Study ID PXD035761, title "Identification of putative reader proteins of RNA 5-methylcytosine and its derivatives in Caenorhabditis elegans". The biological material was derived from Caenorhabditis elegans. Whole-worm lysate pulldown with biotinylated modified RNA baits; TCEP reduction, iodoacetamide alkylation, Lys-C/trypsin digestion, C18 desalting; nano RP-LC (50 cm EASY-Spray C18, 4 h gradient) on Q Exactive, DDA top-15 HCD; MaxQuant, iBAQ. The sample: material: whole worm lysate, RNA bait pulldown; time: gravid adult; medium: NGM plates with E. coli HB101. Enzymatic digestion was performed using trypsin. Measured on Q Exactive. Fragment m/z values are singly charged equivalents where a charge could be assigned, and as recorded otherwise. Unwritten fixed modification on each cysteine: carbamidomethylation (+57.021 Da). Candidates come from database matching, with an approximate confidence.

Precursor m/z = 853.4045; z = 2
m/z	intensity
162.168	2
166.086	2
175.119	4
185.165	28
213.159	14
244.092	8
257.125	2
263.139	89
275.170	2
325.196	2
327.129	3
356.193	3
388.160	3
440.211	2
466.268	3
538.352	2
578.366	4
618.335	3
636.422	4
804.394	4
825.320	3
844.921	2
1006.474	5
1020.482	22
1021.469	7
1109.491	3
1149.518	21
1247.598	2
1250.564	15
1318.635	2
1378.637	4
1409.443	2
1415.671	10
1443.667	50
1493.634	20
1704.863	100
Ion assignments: 166.086 -> y1 | 185.165 -> a2 | 213.159 -> b2 | 244.092 -> DQ internal | 263.139 -> y2 | 618.335 -> y5 | 804.394 -> y7 | 1020.482 -> y9 | 1149.518 -> y10 | 1250.564 -> y11 | 1378.637 -> y12 | 1415.671 -> a13 | 1443.667 -> b13 | 1493.634 -> y13
Plausible peptides: {"LVDQTESEADRAQPF": 0.99}
PTMs: none | Error: -0.6 ppm | Share of listed intensity explained: 64% | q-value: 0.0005 | Species: Caenorhabditis elegans | Precursor neutral mass: 1704.794 Da